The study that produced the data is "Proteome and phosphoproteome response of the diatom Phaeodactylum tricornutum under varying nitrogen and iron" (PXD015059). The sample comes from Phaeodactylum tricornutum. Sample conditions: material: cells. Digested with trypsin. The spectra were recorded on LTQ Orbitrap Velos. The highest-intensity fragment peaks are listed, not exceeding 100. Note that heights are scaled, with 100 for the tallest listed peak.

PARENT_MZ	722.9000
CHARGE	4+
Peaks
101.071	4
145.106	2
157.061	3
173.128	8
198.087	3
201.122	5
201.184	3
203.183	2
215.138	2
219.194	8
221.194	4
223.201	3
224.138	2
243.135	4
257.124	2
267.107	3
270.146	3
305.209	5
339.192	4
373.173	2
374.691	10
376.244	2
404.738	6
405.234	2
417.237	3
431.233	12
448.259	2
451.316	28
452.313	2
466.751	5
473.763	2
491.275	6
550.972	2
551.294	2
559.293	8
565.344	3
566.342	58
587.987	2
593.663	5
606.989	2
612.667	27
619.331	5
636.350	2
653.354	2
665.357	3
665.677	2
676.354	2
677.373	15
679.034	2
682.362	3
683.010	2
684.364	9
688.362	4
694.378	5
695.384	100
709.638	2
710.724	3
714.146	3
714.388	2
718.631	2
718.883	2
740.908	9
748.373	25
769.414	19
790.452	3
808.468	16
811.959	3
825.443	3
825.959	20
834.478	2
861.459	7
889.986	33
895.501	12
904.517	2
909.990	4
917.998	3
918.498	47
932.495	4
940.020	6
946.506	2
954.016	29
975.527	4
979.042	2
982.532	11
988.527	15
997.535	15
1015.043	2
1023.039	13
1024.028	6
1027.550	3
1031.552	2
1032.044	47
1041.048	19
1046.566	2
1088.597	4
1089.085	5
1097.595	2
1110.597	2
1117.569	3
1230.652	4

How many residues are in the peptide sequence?
It contains 22 residues.

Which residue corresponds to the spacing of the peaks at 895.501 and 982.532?
Gap: 87.031 | Match: serine (S) | Residue mass: 87.032

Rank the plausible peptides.
(itraq8)-ADQEIANALHLGLQGASSIEDK(itraq8)
Reliability: 0.99
Also possible: none

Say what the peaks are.
y(1) (451.316) | y(2) (566.342) | y(3) (695.384) | y(4) (808.468) | y(4)^2 (404.738) | y(5) (895.501) | y(5)^2 (448.259) | y(6) (982.532) | y(8) (1110.597) | y(16)^2 (979.042) | y(18)^3 (714.388) | b(1) (376.244) | b(2) (491.275) | b(3) (619.331) | b(4) (748.373) | b(5) (861.459) | b(6) (932.495) | b(8) (1117.569) | b(9) (1230.652) | b(10)^2 (684.364) | b(11)^2 (740.908) | b(12)^2 (769.414) | b(13)^2 (825.959) | b(14)^2 (889.986) | b(15)^2 (918.498) | b(16)^2 (954.016) | b(17)^2 (997.535) | b(18)^2 (1041.048) | b(19)^2 (1097.595) | y(3)-H2O (677.373) | y(3)-H2O^2 (339.192) | y(4)-H2O (790.452) | b(15)-NH3^2 (909.990) | b(17)-H2O^2 (988.527) | b(18)-H2O^2 (1032.044) | b(19)-H2O^2 (1088.597) | b(19)-NH3^2 (1089.085) | parent-NH3^4 (718.631) | int(SI-CO) (173.128) | int(SI) (201.122) | int(EI-CO) (215.138) | int(EI) (243.135) | int(ANA) (257.124) | Q immonium (101.071) | cleaved tag (305.209) | parent-NH3^4 M+1 (718.883)

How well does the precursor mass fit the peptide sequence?
The calculated value is m/z 722.8948, and the resulting error is +7.2 ppm.